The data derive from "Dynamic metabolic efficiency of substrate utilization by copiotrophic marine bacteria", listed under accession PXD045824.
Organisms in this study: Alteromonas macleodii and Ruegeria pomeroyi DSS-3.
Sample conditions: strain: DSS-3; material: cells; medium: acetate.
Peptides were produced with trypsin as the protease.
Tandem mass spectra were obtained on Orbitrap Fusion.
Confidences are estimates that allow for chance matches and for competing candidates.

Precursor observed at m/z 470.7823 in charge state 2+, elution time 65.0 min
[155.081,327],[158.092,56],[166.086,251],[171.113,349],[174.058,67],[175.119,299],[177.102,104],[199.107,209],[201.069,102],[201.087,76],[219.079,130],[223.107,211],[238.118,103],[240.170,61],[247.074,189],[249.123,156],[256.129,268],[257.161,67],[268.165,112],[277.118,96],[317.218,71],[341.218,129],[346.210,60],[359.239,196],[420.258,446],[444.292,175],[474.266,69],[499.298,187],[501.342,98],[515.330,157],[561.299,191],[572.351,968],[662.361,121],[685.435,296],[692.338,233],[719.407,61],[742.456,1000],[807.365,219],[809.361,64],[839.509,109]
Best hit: TPGLGAGIVR
ID confidence: 99%
Modified residues: none | Elemental formula: C41H73N13O12 | Theoretical neutral mass: 939.5502 Da | Precursor mass error: -0.1 ppm | Backbone bonds with an ion: 7 of 9 | Protein: Phosphoribosylformylglycinamidine synthase subunit PurL (purL, Q5LS98) | Species: Ruegeria pomeroyi | Residues the ladder does not order: G7-V9
Marked peaks:
[155.081,327] "int(PG)",[158.092,56] "y1-NH3",[166.086,251] "none",[171.113,349] "a2",[174.058,67] "none",[175.119,299] "y1",[177.102,104] "none",[199.107,209] "b2",[201.069,102] "none",[201.087,76] "none",[219.079,130] "none",[223.107,211] "none",[238.118,103] "b3-H2O",[240.170,61] "none",[247.074,189] "none",[249.123,156] "none",[256.129,268] "b3",[257.161,67] "y2-NH3",[268.165,112] "int(PGL)",[277.118,96] "none",[317.218,71] "none",[341.218,129] "int(AGIV)",[346.210,60] "none",[359.239,196] "none",[420.258,446] "y9++",[444.292,175] "y4",[474.266,69] "none",[499.298,187] "none",[501.342,98] "none",[515.330,157] "y5",[561.299,191] "none",[572.351,968] "y6",[662.361,121] "none",[685.435,296] "y7",[692.338,233] "none",[719.407,61] "none",[742.456,1000] "y8",[807.365,219] "none",[809.361,64] "none",[839.509,109] "y9"
Likely also present: MDMSDIAR [z=2] - b2 247.074, y3 359.239, y4 474.266, y5 561.299, y6 692.338, y7 807.365